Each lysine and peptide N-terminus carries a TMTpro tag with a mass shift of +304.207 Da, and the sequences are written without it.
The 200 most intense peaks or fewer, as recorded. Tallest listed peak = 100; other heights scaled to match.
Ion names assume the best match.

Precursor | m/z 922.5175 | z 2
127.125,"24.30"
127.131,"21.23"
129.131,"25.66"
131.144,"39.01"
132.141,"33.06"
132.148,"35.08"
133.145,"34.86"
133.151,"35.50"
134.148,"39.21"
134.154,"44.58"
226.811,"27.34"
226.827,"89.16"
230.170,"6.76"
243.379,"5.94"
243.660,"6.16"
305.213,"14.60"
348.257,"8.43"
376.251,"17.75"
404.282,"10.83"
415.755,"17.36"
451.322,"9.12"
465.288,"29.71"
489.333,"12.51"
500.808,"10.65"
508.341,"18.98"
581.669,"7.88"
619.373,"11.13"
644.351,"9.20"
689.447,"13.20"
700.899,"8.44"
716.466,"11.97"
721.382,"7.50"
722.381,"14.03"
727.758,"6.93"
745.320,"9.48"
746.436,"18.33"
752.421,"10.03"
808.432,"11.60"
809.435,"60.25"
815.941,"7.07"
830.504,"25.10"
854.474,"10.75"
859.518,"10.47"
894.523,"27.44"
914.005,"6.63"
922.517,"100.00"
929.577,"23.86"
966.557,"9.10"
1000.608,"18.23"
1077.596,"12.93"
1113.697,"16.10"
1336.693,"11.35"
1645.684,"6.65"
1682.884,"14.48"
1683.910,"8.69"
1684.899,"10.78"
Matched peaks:
451.322: y1+ +K
508.341: y2+ +G
854.474: y5+ +SMQ
376.251: b1+ +A
489.333: b2+ +I
746.436: b4+ +EQ
859.518: b5+ +L
1077.596: b7+ +MS
1336.693: b9+ +MQ
619.373: y3-NH3+
348.257: a1+
914.005: prec-NH3++
922.517: prec++
305.213: tag ion
127.125: tag reporter
127.131: tag reporter
129.131: tag reporter
131.144: tag reporter
132.141: tag reporter
132.148: tag reporter
133.145: tag reporter
133.151: tag reporter
134.148: tag reporter
134.154: tag reporter
Top hit: AIEQLMSMQGK
Reliability: 99%
Modified residues: only the fixed ones | Molecular formula: C67[13C]14H140N16[15N]4O23S2 | Calculated monoisotopic mass: 1843.0193 Da | Precursor error: +0.6 ppm | Intensity explained: 52% | Backbone bonds with an ion: 8 of 10 | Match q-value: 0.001 | Protein's organism: Bdellovibrio bacteriovorus | Precursor neutral mass: 1843.020 Da | Residues whose order the peaks leave open: E3-Q4, M8-Q9

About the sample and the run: Sampled organism(s): Bdellovibrio bacteriovorus HD100. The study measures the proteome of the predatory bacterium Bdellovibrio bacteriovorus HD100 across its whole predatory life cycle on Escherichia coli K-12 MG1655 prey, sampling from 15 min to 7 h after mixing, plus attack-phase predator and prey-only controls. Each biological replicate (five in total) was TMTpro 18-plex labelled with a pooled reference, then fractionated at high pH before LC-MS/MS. The sample: strain: HD100 and K-12 MG1655; material: cell pellet; genotype: wild type; medium: Ca/HEPES buffer. Digestion was done with trypsin. The measurements were made on Orbitrap Fusion Lumos.